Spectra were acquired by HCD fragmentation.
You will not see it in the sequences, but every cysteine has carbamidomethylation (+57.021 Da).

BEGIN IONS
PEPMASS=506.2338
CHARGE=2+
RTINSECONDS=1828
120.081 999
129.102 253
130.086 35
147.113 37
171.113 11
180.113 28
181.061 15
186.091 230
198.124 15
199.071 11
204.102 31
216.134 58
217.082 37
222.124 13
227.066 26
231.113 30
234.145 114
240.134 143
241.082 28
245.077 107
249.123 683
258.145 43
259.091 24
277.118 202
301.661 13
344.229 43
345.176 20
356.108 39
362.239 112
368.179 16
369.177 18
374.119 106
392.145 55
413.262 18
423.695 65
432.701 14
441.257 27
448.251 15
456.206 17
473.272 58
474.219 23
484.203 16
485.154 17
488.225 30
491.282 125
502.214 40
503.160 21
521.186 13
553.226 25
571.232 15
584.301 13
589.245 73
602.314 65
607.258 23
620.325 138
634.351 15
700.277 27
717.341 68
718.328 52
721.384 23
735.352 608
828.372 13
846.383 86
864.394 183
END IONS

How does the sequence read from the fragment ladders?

Neutral precursor mass: 1010.453 Da, from m/z 506.2338 at charge 2+.

y series, reading in from the C-terminus, initial value water plus a proton (19.018):
y1 147.113: +128.095 = K
y2 234.145: +87.032 = S
y3 362.239: +128.094 = K
y4 491.282: +129.043 = E
y5 620.325: +129.043 = E
y6 735.352: +115.027 = D
y7 864.394: +129.042 = E
Last y ion to MH+: 147.07 = F

From a start of one proton (1.007), the b ions read from the N-terminal end:
b2 277.118: +276.111 = maybe E + F; order not shown
b3 392.145: +115.027 = D
b4 521.186: +129.041 = E

The matched sequence, FEDEEKSK, has a theoretical mass of 1010.456 Da.

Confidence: near certain, 99%
Annotation: y1 = 147.113, y2 = 234.145, y3 = 362.239, y4 = 491.282, y5 = 620.325, y6 = 735.352, y6++ = 368.179, y7 = 864.394, y7++ = 432.701, b2 = 277.118, b3 = 392.145, b4 = 521.186, y1-H2O = 129.102, y1-NH3 = 130.086, y2-H2O = 216.134, y3-H2O = 344.229, y4-H2O = 473.272, y5-H2O = 602.314, y5-H2O++ = 301.661, y6-H2O = 717.341, y6-NH3 = 718.328, y7-H2O = 846.383, y7-H2O++ = 423.695, a2 = 249.123, ED-CO internal = 217.082, ED-H2O internal = 227.066, EK-H2O internal = 240.134, EE-H2O internal = 241.082, ED internal = 245.077, EK internal = 258.145, EE internal = 259.091, EKS internal = 345.176, EDE-H2O internal = 356.108, EDE internal = 374.119, EEKS internal = 474.219, DEEK internal = 502.214, EDEE internal = 503.160, imm F = 120.081